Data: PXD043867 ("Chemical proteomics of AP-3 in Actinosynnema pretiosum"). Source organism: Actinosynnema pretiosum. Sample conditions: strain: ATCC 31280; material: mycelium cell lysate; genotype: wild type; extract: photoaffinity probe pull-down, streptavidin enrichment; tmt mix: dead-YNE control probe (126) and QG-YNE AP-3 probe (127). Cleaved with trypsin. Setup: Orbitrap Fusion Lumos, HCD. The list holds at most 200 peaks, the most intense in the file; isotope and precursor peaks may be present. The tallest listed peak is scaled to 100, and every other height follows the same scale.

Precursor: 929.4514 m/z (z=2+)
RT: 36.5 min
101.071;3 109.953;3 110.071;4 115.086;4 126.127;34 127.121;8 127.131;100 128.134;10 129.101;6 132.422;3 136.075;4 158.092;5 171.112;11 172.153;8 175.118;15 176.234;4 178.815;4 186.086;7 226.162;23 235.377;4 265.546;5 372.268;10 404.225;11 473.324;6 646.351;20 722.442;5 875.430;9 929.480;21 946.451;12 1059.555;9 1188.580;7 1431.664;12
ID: VAAGQGADELANDLETGAR
Estimated confidence: 0.99
Elemental formula: C75H124N24O31
Precursor mass error: +1.0 ppm
Matched intensity: 29%
Bond coverage: 9 of 18
Measured neutral mass: 1856.888 Da
Order not fixed by the main ion series: V1-A2, A3-Q5, G6-D8, N12-D13, L14-E15, T16-A18
Annotated peaks:
| m/z | ion |
|---|---|
| 175.118 | y1 |
| 404.225 | y4 |
| 646.351 | y6 |
| 875.430 | y8 |
| 946.451 | y9 |
| 1059.555 | y10 |
| 1188.580 | y11 |
| 1431.664 | y14 |
| 171.112 | b2 |
| 158.092 | y1-NH3 |
| 101.071 | immonium Q |